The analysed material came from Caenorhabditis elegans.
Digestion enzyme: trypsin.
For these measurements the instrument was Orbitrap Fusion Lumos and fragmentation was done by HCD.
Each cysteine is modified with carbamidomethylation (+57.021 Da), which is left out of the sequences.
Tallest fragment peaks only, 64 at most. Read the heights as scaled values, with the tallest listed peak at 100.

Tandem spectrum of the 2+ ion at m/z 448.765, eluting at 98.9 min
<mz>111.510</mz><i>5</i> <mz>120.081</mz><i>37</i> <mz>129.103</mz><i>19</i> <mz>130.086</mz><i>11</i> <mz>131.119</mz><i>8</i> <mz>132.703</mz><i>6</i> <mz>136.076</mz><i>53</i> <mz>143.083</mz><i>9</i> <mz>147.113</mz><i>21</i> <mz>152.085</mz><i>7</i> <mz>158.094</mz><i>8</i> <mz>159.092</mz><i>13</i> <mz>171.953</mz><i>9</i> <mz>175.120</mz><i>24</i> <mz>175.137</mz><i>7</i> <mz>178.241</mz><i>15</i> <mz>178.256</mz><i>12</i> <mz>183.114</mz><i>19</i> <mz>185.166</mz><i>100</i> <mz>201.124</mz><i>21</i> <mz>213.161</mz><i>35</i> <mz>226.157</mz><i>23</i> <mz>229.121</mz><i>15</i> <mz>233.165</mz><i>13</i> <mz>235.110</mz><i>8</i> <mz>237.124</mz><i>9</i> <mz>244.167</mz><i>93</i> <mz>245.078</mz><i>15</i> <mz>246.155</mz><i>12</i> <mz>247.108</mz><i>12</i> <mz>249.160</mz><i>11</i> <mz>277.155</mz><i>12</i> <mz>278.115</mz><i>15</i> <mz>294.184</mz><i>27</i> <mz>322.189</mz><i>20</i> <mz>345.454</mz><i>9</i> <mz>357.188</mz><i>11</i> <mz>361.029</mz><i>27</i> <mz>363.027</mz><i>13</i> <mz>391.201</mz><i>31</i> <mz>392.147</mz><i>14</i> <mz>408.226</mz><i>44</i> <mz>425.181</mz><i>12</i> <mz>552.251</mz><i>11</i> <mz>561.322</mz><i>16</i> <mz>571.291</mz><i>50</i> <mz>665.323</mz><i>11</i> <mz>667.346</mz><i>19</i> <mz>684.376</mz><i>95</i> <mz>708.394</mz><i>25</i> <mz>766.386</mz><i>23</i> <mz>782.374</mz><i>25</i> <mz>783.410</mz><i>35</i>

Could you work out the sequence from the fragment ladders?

With a charge of 2+, the precursor at m/z 448.765 amounts to 895.515 Da as a neutral molecule.

y series, reading in from the C-terminus, initial value water plus a proton (19.018):
y1 147.113: +128.095 = K
y2 294.184: +147.071 = F
y3 408.226: +114.042 = N
y4 571.291: +163.065 = Y
y5 684.376: +113.085 = L/I
Subtracting the last y ion from MH+: 212.15 = possibly L/I + V

Result: {212.15}LYNFK, incomplete where a mass is shown. Mass does not tell L from I, so L stands for either.

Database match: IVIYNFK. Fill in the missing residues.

- IV: calculated 212.152, observed 212.15
Peptide mass: 895.517 Da (calculated).

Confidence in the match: 99%
What each peak is:
147.113,y1 +K
294.184,y2 +F
408.226,y3 +N
571.291,y4 +Y
684.376,y5 +I
213.161,b2 +IV
129.103,y1-H2O
130.086,y1-NH3
277.155,y2-NH3
391.201,y3-NH3
667.346,y5-NH3
185.166,a2
278.115,int. YN
425.181,int. YNF
120.081,Imm-F
136.076,Imm-Y